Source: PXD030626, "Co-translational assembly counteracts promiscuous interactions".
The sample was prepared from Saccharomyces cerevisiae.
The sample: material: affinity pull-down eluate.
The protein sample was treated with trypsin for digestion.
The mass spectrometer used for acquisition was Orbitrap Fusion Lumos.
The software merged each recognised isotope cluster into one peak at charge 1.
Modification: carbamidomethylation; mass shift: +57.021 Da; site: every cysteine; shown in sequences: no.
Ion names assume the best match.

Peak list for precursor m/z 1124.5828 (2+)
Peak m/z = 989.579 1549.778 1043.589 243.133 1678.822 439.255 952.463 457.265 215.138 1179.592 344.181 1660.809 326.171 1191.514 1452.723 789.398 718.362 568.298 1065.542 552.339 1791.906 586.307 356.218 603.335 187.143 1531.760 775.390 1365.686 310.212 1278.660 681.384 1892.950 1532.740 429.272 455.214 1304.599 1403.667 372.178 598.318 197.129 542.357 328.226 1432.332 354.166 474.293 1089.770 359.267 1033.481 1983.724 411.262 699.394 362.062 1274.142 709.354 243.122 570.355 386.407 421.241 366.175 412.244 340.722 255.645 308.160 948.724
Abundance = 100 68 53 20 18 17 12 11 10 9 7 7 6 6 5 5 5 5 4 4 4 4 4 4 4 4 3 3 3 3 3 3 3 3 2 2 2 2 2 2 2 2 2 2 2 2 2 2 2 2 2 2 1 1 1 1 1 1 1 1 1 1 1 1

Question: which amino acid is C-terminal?
K, that is, lysine.

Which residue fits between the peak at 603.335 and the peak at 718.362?
The gap amounts to 115.027; the matching residue is aspartate (D) at residue mass 115.027.

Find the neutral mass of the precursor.
Take the m/z, subtract 1.00728, multiply what remains by 2, and you get 2247.151 Da.

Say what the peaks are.
y14 at 1549.778, b2 at 243.133, y15 at 1678.822, b4-H2O at 439.255, y8 at 952.463, b4 at 457.265, a2 at 215.138, y10 at 1179.592, int ELT at 344.181, y15-H2O at 1660.809, int ELT-H2O at 326.171, y13 at 1452.723, y7 at 789.398, y6 at 718.362, y9 at 1065.542, b5-H2O at 552.339, y16 at 1791.906, y5-NH3 at 586.307, b3 at 356.218, y5 at 603.335, y14-H2O at 1531.760, y14^2 at 775.390, y12 at 1365.686, y11 at 1278.660, b6-H2O at 681.384, y17 at 1892.950, y14-NH3 at 1532.740, a4 at 429.272, int PSSVNI at 598.318, a5 at 542.357, a3 at 328.226, y4 at 474.293, y3 at 359.267, b6 at 699.394, b5 at 570.355

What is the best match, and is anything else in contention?
* IELTIEPSSVNIYADEDLVK, 99%

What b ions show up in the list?
b2, b3, b4, b5 and b6.

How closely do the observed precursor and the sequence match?
Error -0.5 ppm vs. calculated m/z 1124.5834.

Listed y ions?
y3, y4, y5, y6, y7, y8, y9, y10, y11, y12, y13, y14, y15, y16 and y17.